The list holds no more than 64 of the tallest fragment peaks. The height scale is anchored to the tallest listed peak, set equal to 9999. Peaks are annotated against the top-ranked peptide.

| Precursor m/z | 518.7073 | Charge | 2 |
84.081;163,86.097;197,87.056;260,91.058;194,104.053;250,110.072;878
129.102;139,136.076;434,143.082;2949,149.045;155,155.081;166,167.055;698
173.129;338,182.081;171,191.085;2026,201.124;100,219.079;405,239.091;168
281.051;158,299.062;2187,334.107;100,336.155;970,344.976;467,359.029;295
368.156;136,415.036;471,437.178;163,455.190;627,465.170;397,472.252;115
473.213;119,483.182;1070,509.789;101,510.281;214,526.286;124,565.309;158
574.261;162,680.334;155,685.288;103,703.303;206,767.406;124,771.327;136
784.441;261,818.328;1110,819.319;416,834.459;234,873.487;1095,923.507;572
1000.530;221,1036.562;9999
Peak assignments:
182.081	y1 +Y
336.155	y3 +PG
473.213	y4 +H
574.261	y5 +T
703.303	y6 +E
818.328	y7 +D
219.079	b2 +SM
334.107	b3 +D
685.288	y6-H2O
191.085	a2
368.156	internal-ETH
483.182	internal-DETH
104.053	imm M
110.072	imm H
136.076	imm Y
Sequence: SMDETHPGY
Assignment confidence: very high, 99%
PTMs: none | Chemical formula: C43H61N11O17S | Theoretical neutral mass: 1035.3968 Da | Precursor mass error: +3.2 ppm | Source protein: Phosphorylase b kinase gamma catalytic chain, liver/testis isoform (PHKG2, P15735) | Residues: 202-210 | Observed mass: 1035.400 Da | Order not shown by the fragments: S1-M2, P7-G8
Likely co-fragmented peptide: SIRDGVRAY, charge 2, m/z 518.78; its peaks: b2 201.124, b4 472.252, y5 565.309, y6 680.334, b7 784.441

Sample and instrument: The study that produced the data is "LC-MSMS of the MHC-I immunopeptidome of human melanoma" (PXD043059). The sample material stems from Homo sapiens. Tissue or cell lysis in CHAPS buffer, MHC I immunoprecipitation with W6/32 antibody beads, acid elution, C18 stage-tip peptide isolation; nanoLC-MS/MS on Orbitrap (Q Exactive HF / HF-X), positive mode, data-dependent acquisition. Sample details: extract: MHC class I immunoprecipitated peptides. Was there a digestion step? No, the peptides were measured without protease treatment.